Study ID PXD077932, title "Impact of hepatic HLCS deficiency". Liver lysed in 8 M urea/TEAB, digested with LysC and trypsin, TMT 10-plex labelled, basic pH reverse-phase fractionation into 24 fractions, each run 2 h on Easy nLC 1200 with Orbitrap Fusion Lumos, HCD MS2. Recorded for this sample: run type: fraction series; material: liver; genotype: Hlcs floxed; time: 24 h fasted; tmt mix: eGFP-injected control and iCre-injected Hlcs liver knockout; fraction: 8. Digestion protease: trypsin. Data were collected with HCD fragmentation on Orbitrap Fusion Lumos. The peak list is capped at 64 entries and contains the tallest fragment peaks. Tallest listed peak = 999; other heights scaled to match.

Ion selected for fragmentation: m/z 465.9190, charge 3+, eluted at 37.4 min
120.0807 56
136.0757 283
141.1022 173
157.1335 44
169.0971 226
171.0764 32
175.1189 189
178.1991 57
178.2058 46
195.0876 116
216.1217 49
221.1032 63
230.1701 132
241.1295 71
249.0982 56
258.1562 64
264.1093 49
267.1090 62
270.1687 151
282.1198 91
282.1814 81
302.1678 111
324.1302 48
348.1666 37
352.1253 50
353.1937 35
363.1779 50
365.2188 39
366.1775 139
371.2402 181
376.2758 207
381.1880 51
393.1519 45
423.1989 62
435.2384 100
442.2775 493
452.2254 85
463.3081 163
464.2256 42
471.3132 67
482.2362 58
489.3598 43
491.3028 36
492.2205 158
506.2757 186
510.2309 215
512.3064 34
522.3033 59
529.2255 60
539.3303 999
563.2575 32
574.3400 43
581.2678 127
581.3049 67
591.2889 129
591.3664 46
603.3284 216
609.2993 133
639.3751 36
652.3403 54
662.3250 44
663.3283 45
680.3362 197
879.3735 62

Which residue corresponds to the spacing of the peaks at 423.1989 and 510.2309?
Gap: 87.0320 | Match: serine (S) | Residue mass: 87.0320

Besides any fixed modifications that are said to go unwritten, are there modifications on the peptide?
Yes. Modification list: oxidation on M12.

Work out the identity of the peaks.
539.3303 y5-CH4SO, 442.2775 y4-CH4SO, 603.3284 y5, 510.2309 b5, 680.3362 b7, 175.1189 y1, 506.2757 y4, 371.2402 y3-CH4SO, 492.2205 b5-H2O, 270.1687 y5-CH4SO^2+, 366.1775 b3, 609.2993 b6, 591.2889 b6-H2O, 302.1678 y5^2+, 435.2384 y3, 282.1198 internal-HGS, 282.1814 internal-ALP, 581.3049 a6, 258.1562 y2-CH4SO, 423.1989 b4, 482.2362 a5, 652.3403 a7, 381.1880 internal-HGSV, 264.1093 internal-HGS-H2O, 324.1302 internal-EHG, 662.3250 b7-H2O, 348.1666 b3-H2O

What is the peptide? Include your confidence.
#1 VEHGSVALPAIM(ox)R (prob. 99%)

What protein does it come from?
Talin-1 (Tln1, P26039), residues 442 to 454.